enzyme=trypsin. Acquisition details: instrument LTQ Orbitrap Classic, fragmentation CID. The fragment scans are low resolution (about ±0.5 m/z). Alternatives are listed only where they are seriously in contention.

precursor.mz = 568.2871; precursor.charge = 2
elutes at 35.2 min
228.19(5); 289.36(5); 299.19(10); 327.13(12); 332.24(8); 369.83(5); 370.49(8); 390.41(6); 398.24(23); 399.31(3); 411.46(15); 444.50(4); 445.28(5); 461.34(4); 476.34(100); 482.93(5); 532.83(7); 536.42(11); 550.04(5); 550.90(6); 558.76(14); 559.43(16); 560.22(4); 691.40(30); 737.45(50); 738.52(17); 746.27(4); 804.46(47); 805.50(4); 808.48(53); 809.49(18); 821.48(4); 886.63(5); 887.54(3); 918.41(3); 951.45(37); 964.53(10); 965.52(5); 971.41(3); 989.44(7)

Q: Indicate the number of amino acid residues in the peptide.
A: Length: 11 residues.

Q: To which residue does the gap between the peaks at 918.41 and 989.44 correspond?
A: The residue mass of alanine (A) is 71.04, which matches the gap of 71.03.

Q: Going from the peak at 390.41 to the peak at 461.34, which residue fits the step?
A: Delta = 70.93; match: alanine (A) (residue mass 71.04).

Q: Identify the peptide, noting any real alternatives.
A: ALM[+15.9949]LDDATAAK [almost certain, 99%]

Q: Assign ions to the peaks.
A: 289.36 y3, 332.24 b3, 390.41 y4, 445.28 b4, 461.34 y5, 476.34 y9^2, 532.83 y10^2, 559.43 prec-H2O^2, 691.40 y7, 746.27 b7, 804.46 y8, 805.50 y8 isotope, 918.41 b9, 951.45 y9, 971.41 b10-H2O, 989.44 b10

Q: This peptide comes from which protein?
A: DUF4890 domain-containing protein (K0H07_01870, A0AAW4Z2D2), residues 51 to 61; the same sequence is also encoded elsewhere (other genes: 4).

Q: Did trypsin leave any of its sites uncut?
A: No missed cleavages.

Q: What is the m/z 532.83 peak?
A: m/z 532.83 = y10^2; the last 10 residues (LMLDDATAAK), charge 2+.